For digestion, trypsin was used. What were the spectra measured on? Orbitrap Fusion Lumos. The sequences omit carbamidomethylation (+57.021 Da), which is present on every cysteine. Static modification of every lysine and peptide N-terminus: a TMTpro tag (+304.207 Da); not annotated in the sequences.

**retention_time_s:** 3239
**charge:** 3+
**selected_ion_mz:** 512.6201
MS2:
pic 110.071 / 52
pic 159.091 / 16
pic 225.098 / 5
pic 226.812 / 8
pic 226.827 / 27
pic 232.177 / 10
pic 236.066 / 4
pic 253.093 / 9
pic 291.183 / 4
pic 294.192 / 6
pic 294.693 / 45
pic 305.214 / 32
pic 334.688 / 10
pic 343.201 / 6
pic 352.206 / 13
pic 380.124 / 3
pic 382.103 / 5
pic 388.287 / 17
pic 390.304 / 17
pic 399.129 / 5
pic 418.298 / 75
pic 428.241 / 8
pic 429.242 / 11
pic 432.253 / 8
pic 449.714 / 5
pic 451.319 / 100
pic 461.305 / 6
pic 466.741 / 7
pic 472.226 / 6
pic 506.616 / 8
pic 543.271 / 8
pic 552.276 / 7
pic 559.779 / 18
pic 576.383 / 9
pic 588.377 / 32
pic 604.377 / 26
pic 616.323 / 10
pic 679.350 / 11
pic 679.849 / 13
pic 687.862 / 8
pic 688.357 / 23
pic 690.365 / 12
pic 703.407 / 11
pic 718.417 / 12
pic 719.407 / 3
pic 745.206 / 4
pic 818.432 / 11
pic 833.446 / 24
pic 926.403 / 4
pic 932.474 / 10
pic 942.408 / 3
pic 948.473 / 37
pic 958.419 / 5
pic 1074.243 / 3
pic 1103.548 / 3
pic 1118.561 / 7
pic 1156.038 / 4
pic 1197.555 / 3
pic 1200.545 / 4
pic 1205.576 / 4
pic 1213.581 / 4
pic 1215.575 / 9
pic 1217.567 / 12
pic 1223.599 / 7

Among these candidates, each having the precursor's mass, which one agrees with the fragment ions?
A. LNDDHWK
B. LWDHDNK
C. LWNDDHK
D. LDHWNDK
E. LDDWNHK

C.

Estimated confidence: 99%
Matched peaks:
- 451.319: y1
- 588.377: y2
- 294.693: y2(2+)
- 703.407: y3
- 352.206: y3(2+)
- 818.432: y4
- 932.474: y5
- 466.741: y5(2+)
- 1118.561: y6
- 559.779: y6(2+)
- 418.298: b1
- 604.377: b2
- 718.417: b3
- 833.446: b4
- 948.473: b5
- 543.271: b6(2+)
- 343.201: y3-H2O(2+)
- 390.304: a1
- 576.383: a2
- 506.616: precursor-H2O(3+)
- 225.098: int. DH-CO
- 253.093: int. DH
- 110.071: immonium H
- 159.091: immonium W
- 305.214: intact tag